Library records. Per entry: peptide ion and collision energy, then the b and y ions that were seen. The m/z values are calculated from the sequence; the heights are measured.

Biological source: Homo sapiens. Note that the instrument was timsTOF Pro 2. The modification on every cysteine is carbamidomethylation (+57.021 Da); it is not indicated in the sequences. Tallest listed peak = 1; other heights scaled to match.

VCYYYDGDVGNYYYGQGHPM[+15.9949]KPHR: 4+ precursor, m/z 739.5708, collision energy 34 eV
423.170, 0.45 [b3]
586.233, 0.60 [b4]
743.854, 0.35 [y12++]
749.296, 0.41 [b5]
781.414, 0.46 [y6]
825.386, 0.87 [y13++]
864.323, 0.20 [b6]
910.918, 0.66 [y15++]
1036.372, 1.00 [b8]

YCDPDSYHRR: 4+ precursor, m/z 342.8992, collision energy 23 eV
316.175, 0.74 [y4++]
359.691, 0.92 [y5++]
417.204, 1.00 [y6++]
439.128, 0.57 [b3]
465.731, 0.78 [y7++]
468.279, 0.43 [y3]
523.244, 0.73 [y8++]

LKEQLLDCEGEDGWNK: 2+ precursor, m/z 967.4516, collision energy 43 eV
242.186, 0.99 [b2]
261.156, 1.00 [y2]
499.287, 0.71 [b4]
504.257, 0.87 [y4]
619.283, 0.59 [y5]
725.456, 0.12 [b6]
1000.513, 0.42 [b8]

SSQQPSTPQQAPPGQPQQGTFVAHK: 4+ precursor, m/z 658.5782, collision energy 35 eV
284.172, 0.91 [y2]
355.209, 0.54 [y3]
380.211, 0.05 [y7++]
431.188, 1.00 [b4]
528.241, 0.58 [b5]
556.796, 0.77 [y10++]
615.273, 0.72 [b6]
697.862, 0.57 [y13++]
716.321, 0.39 [b7]
746.389, 1.00 [y14++]
759.415, 0.68 [y7]
781.907, 0.87 [y15++]
813.374, 0.60 [b8]
887.473, 0.62 [y8]
941.432, 0.49 [b9]
1112.585, 0.41 [y10]
1140.528, 0.37 [b11]
1394.718, 0.21 [y13]

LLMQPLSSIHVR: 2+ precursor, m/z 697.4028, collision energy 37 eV
358.216, 0.26 [b3]
411.246, 0.23 [y3]
486.274, 0.22 [b4]
524.330, 0.12 [y4]
583.327, 0.25 [b5]
611.362, 0.21 [y5]
698.394, 0.47 [y6]
783.443, 0.25 [b7]
811.478, 0.17 [y7]
908.531, 1.00 [y8]
1036.590, 0.21 [y9]
1167.630, 0.15 [y10]
1280.714, 0.11 [y11]

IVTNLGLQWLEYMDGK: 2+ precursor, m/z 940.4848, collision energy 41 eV
319.161, 0.69 [y3]
541.334, 0.51 [b5]
613.265, 0.29 [y5]
711.440, 0.19 [b7]
742.308, 1.00 [y6]
855.392, 0.58 [y7]
1025.578, 0.24 [b9]
1041.471, 0.59 [y8]

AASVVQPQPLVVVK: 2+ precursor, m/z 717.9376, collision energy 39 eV
230.114, 0.42 [b3]
246.181, 0.42 [y2]
329.182, 0.71 [b4]
345.250, 0.32 [y3]
428.250, 0.92 [b5]
444.318, 0.31 [y4]
556.309, 0.61 [b6]
557.402, 0.62 [y5]
654.455, 0.82 [y6]
781.420, 0.33 [b8]
782.513, 0.44 [y7]
878.473, 0.33 [b9]
879.566, 1.00 [y8]
1007.625, 0.21 [y9]
1090.625, 0.24 [b11]
1106.693, 0.20 [y10]
1205.762, 0.22 [y11]

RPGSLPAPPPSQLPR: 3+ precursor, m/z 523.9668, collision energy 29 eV
257.161, 0.14 [y4++]
397.730, 0.58 [y7++]
437.251, 0.29 [b9++]
446.256, 0.57 [y8++]
511.299, 0.37 [b5]
600.346, 0.30 [y5]
679.389, 1.00 [b7]
697.399, 0.28 [y6]
698.391, 0.50 [b14++]
794.452, 0.79 [y7]
873.494, 0.37 [b9]
891.505, 0.37 [y8]

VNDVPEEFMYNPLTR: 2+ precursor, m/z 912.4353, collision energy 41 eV
329.146, 1.00 [b3]
428.214, 0.62 [b4]
486.303, 0.64 [y4]
600.346, 0.44 [y5]
763.410, 0.36 [y6]
1041.519, 0.89 [y8]
1396.657, 0.24 [y11]

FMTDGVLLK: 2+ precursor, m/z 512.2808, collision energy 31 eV
279.116, 0.93 [b2]
373.281, 0.57 [y3]
529.371, 0.88 [y5]
644.398, 0.98 [y6]
745.445, 1.00 [y7]
764.365, 0.35 [b7]
876.486, 0.63 [y8]

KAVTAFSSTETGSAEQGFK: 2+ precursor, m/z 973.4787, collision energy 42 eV
351.203, 0.17 [y3]
479.261, 0.56 [y4]
679.341, 0.60 [y6]
792.425, 1.00 [b8]
1123.563, 0.83 [b11]
1154.532, 0.77 [y11]

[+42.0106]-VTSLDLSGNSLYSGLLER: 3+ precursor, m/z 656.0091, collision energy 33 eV
337.695, 1.00 [y6++]
419.227, 0.80 [y7++]
475.769, 0.27 [y8++]
648.333, 0.54 [y12++]
674.383, 0.86 [y6]
758.393, 0.44 [b7]
815.415, 0.98 [b8]
837.446, 0.37 [y7]
862.447, 0.22 [y16++]
929.457, 0.52 [b9]
950.531, 0.45 [y8]
1016.490, 0.46 [b10]
1129.573, 0.59 [b11]

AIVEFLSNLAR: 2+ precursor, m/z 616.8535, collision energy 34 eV
284.197, 0.45 [b3]
359.240, 0.54 [y3]
413.239, 0.50 [b4]
473.283, 0.64 [y4]
560.308, 0.25 [b5]
560.315, 0.80 [y5]
673.392, 0.62 [b6]
673.399, 0.67 [y6]
760.424, 0.38 [b7]
820.468, 0.71 [y7]
874.467, 0.70 [b8]
949.510, 1.00 [y8]
1048.579, 0.33 [y9]

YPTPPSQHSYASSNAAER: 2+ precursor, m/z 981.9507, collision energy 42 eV
560.279, 0.90 [y5]
734.343, 0.53 [y7]
771.367, 0.60 [b7]
1192.534, 0.64 [y11]
1407.625, 1.00 [y13]